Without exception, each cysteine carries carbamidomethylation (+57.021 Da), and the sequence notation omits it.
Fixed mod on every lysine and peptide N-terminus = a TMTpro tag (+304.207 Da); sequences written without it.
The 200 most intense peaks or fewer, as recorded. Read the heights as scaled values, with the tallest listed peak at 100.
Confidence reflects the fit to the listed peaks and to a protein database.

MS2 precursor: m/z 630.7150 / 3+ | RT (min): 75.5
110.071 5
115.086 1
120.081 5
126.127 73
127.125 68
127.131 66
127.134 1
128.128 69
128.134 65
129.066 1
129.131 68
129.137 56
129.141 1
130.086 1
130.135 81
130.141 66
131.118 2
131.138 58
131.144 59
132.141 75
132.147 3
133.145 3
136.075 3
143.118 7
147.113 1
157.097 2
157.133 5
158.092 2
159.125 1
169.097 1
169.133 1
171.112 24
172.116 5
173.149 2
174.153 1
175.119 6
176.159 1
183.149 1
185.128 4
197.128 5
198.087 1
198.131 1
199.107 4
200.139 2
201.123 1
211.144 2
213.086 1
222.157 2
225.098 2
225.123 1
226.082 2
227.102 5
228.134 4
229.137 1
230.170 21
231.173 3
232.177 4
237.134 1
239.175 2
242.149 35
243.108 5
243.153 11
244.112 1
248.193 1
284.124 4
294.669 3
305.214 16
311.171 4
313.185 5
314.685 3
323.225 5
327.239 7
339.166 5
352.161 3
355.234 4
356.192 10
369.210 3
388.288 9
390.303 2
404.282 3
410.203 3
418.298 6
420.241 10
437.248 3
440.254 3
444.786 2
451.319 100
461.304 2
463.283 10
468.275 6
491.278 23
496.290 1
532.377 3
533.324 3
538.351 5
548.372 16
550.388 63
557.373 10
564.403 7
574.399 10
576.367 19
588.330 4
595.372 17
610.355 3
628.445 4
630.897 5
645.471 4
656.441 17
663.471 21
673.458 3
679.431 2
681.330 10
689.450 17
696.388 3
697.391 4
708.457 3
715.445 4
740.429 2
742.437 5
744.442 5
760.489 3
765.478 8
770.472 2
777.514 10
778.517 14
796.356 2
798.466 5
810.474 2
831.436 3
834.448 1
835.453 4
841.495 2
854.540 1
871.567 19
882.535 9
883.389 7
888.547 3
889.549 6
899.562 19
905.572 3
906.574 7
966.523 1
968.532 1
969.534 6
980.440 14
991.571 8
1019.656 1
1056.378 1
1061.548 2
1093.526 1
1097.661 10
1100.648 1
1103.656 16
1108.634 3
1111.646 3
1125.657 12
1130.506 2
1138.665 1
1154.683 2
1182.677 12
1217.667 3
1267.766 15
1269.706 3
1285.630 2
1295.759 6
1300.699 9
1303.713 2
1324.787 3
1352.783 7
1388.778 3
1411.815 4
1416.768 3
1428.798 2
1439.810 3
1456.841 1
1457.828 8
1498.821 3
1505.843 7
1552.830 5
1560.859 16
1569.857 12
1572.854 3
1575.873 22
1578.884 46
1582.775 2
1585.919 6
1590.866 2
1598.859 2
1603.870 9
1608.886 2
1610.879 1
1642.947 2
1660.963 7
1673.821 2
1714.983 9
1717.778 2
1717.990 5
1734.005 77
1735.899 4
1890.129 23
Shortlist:
#1 LRVPEPEGLGSK | confident, 99%
PTMs: only the fixed ones; Elemental formula: C72[13C]14H146N18[15N]4O24; Mass error: +0.0 ppm; Explained intensity: 56%; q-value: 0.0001; Source protein: Isoform PLEC-1A of Plectin (Plec, Q9QXS1-3); Species: Mus musculus; Order not fixed by the main ion series: P4-E5, P6-E7
Labelled peaks:
- y1, 451.319
- tag reporter, 130.135
- tag reporter, 132.141
- tag reporter, 126.127
- tag reporter, 128.128
- tag reporter, 127.125
- tag reporter, 129.131
- tag reporter, 127.131
- tag reporter, 130.141
- tag reporter, 128.134
- tag reporter, 131.144
- tag reporter, 131.138
- tag reporter, 129.137
- precursor, 1890.129
- b5, 899.562
- a5, 871.567
- y3, 595.372
- b3-NH3, 656.441
- intact tag, 305.214
- a9, 1267.766
- b8, 1182.677
- b7, 1125.657
- b2, 574.399
- b2-NH3, 557.373
- a7, 1097.661
- b5-NH3, 882.535
- y7, 991.571
- y5, 765.478
- b10, 1352.783
- b1, 418.298
- b9, 1295.759
- y2, 538.351
- a3, 645.471
- a11, 1411.815
- int(GLG), 228.134
- int(PEG), 284.124
- a10, 1324.787
- y9, 1217.667
- y4, 708.457
- tag reporter, 133.145
- tag reporter, 132.147
- b11, 1439.810
- b7-NH3, 1108.634
- a1, 390.303
- a8, 1154.683
- y7++, 496.290
- int(GLG) 13C, 229.137
- tag reporter, 129.141
- tag reporter, 127.134

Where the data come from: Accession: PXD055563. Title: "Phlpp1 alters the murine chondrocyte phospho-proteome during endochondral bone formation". Origin (species): Mus musculus. Sample conditions: material: chondrocytes; extract: total protein (unenriched); fraction: 10. Peptides were generated by digestion with trypsin. Instrument of acquisition: Orbitrap Fusion Lumos.